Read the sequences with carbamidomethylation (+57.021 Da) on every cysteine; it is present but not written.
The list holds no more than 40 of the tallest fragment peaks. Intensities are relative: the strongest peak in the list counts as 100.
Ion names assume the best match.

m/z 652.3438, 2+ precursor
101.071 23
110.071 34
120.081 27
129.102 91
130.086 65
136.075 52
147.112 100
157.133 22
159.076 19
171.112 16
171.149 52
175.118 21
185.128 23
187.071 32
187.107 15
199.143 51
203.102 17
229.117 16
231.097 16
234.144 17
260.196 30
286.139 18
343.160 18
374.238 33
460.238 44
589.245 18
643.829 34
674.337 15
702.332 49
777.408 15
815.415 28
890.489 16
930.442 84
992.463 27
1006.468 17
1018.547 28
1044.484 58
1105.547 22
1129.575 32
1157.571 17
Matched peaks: 147.112 y1, 260.196 y2, 777.408 y7, 890.489 y8, 1018.547 y10, 187.071 b2, 286.139 b3, 343.160 b4, 1044.484 b11, 1157.571 b12, 129.102 y1-H2O, 130.086 y1-NH3, 159.076 a2, 1129.575 a12, 643.829 parent-NH3^2, 101.071 imm Q
Likeliest peptide: DAVGAIQNSTSIK
Estimated confidence: 90%
Alternatives: none found
PTMs: none; Chemical formula: C54H94N16O21; Calculated mass: 1302.6779 Da; Precursor mass error: -3.8 ppm; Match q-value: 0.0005; From protein: Cullin-4A (CUL4A, A0A671THT0); Stretches of unproven order: D1-A2, Q7-S11
Further peaks fit a co-eluting peptide: RTCGNILDNLK/2 at m/z 652.34, with 374.238 y3, 589.245 b5, 702.332 b6, 815.415 b7, 930.442 b8

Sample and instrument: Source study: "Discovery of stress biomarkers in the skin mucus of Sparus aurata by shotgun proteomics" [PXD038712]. The sample was prepared from Sparus aurata. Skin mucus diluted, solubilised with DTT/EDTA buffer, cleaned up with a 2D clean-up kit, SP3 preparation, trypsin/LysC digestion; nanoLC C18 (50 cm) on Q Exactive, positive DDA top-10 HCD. The sample: material: skin mucus; treatment: hypoxia. The sample was digested using trypsin. These spectra were measured on Q Exactive.